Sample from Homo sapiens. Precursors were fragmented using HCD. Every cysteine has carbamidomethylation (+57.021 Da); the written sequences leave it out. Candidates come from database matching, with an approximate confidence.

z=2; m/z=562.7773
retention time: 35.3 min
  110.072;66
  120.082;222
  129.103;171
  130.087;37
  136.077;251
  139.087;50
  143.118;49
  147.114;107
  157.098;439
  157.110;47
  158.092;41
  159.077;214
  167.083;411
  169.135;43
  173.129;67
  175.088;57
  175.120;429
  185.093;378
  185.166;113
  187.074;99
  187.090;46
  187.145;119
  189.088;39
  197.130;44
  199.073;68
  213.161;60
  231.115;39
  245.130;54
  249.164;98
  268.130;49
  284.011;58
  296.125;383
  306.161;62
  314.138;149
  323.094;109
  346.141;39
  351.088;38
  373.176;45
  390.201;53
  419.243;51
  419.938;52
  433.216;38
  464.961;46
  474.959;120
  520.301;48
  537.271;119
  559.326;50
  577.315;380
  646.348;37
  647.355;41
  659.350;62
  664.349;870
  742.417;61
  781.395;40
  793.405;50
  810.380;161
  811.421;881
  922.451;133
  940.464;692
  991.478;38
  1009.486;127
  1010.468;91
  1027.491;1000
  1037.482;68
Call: PSQ[Deamidated]FSGTLMR, 0.99
Elemental formula: C48H77N13O16S
Mass error: +6.1 ppm
Explained intensity: 71%
Backbone bonds with an ion: 9 of 9
Protein: Protein phosphatase PTC7 homolog (PPTC7, Q8NI37)
Taxon: Homo sapiens
Observed mass: 1123.540 Da
Order not shown by the fragments: none
Fragment matches: 120.082 -> immonium F, 157.098 -> a2, 157.110 -> y1-H2O, 158.092 -> y1-NH3, 159.077 -> internal GT, 167.083 -> b2-H2O, 175.120 -> y1, 185.093 -> b2, 296.125 -> b3-H2O, 306.161 -> y2, 314.138 -> b3, 419.243 -> y3, 520.301 -> y4, 577.315 -> y5, 646.348 -> y6-H2O, 664.349 -> y6, 793.405 -> y7-H2O, 811.421 -> y7, 922.451 -> y8-H2O, 940.464 -> y8, 1009.486 -> y9-H2O, 1010.468 -> y9-NH3, 1027.491 -> y9